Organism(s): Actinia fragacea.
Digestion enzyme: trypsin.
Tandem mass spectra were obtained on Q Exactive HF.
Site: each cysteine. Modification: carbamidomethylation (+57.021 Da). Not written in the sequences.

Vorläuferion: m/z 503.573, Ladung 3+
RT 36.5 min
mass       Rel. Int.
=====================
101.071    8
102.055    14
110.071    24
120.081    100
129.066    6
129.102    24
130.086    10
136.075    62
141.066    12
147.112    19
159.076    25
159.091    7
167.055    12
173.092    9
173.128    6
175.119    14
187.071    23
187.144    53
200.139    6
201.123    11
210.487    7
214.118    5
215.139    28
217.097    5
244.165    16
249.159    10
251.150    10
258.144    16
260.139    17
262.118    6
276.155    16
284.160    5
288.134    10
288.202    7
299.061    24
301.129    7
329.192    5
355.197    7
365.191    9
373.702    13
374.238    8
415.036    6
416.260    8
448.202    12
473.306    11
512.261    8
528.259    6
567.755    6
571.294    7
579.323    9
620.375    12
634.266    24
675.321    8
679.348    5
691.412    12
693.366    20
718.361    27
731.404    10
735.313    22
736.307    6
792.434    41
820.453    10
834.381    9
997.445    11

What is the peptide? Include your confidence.
FNLHYVTGEGDEK (confident)

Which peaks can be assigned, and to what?
120.08 F immonium, 136.08 Y immonium, 110.07 H immonium, 634.27 y6, 129.10 y1-H2O, 735.31 y7, 147.11 y1, 276.16 y2, 258.14 y2-H2O, 102.06 E immonium, 448.20 y4, 997.45 y9, 130.09 y1-NH3, 834.38 y8, 365.19 internal NLH, 512.26 b4, 675.32 b5, 567.76 y10++, 262.12 b2